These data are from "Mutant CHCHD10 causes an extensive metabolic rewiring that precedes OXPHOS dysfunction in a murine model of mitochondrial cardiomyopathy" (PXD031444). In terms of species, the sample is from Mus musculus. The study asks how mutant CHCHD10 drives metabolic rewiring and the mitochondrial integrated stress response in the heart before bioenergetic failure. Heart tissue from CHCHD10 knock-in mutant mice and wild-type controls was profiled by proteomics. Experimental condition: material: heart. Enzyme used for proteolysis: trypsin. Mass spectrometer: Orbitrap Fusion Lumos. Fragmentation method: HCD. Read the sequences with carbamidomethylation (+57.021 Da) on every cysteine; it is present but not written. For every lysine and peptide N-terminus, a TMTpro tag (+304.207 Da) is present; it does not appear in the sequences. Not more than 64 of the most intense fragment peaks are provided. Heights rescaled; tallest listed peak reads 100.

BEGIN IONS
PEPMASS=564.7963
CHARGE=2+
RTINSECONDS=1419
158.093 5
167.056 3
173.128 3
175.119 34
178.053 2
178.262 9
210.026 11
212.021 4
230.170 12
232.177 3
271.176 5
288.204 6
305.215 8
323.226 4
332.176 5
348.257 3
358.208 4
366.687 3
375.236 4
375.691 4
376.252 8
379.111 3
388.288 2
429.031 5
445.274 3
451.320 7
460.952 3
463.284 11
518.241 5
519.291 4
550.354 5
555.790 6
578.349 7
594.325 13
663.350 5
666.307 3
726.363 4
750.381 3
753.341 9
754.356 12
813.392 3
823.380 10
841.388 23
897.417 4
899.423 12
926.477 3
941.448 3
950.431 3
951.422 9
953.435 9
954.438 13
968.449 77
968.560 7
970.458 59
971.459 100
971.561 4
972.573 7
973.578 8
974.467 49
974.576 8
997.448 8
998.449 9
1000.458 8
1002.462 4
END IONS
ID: ASMCSIR, probability 99%
Modified residues: only the fixed ones
Calculated monoisotopic mass: 1127.5752 Da
Bond coverage: 6 of 6
Protein's organism: Mus musculus
Neutral mass: 1127.578 Da
Stretches of unproven order: none
Assigned peaks: y1 175.119 | b5 841.388 | b3 594.325 | b4 754.356 | b2 463.284 | b5-18 823.380 | y6 753.341 | b1 376.252 | cleaved tag 305.215 | y2 288.204 | precursor-18^2+ 555.790 | y1-17 158.093 | y4-17 518.241 | y2-17 271.176 | a4 726.363 | y3-17 358.208 | y3 375.236 | b2-18 445.274 | a1 348.257 | y5 666.307 | a5 813.392 | SMC internal 379.111